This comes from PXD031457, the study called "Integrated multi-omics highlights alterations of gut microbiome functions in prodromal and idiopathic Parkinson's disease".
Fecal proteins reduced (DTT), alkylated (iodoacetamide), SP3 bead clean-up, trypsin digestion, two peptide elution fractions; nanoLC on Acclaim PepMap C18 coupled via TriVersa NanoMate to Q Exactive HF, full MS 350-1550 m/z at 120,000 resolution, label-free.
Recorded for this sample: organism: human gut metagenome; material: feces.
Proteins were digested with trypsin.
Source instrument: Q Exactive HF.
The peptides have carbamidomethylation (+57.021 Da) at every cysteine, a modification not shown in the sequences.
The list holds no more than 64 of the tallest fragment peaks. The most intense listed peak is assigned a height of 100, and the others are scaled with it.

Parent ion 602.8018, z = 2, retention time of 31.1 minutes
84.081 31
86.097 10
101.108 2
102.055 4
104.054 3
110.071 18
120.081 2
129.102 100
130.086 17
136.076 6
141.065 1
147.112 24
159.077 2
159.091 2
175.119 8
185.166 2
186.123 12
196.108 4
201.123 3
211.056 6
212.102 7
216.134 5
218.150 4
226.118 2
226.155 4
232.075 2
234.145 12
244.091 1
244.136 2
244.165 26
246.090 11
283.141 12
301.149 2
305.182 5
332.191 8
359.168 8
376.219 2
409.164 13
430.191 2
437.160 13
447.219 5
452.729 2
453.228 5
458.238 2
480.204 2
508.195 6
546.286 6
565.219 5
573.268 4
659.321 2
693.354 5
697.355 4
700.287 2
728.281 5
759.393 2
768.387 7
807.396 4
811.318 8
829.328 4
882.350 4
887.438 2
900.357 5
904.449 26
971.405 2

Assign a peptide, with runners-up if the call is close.
DGKPNFVDNAK (very strong, 99%)

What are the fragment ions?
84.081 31 immonium K-NH3
86.097 10 unassigned
101.108 2 immonium K
102.055 4 unassigned
104.054 3 unassigned
110.071 18 unassigned
120.081 2 immonium F
129.102 100 y1-H2O+
130.086 17 y1-NH3+
136.076 6 unassigned
141.065 1 unassigned
147.112 24 y1+
159.077 2 unassigned
159.091 2 unassigned
175.119 8 unassigned
185.166 2 unassigned
186.123 12 unassigned
196.108 4 unassigned
201.123 3 y2-NH3+
211.056 6 unassigned
212.102 7 unassigned
216.134 5 unassigned
218.150 4 y2+
226.118 2 unassigned
226.155 4 unassigned
232.075 2 unassigned
234.145 12 unassigned
244.091 1 unassigned
244.136 2 unassigned
244.165 26 unassigned
246.090 11 unassigned
283.141 12 b3-H2O+
301.149 2 b3+
305.182 5 unassigned
332.191 8 y3+
359.168 8 internal PNF
376.219 2 unassigned
409.164 13 unassigned
430.191 2 y4-NH3+
437.160 13 unassigned
447.219 5 y4+
452.729 2 y8++
453.228 5 unassigned
458.238 2 internal PNFV
480.204 2 unassigned
508.195 6 unassigned
546.286 6 y5+
565.219 5 unassigned
573.268 4 internal PNFVD
659.321 2 unassigned
693.354 5 y6+
697.355 4 unassigned
700.287 2 unassigned
728.281 5 unassigned
759.393 2 unassigned
768.387 7 unassigned
807.396 4 y7+
811.318 8 unassigned
829.328 4 unassigned
882.350 4 unassigned
887.438 2 unassigned
900.357 5 unassigned
904.449 26 y8+
971.405 2 unassigned

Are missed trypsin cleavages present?
Zero.

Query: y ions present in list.
y1, y2, y3, y4, y5, y6, y7 and y8.

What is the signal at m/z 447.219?
The ion y4+ gives the peak at m/z 447.219; it corresponds to the last 4 residues (DNAK), charge 1+.

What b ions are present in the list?
b3.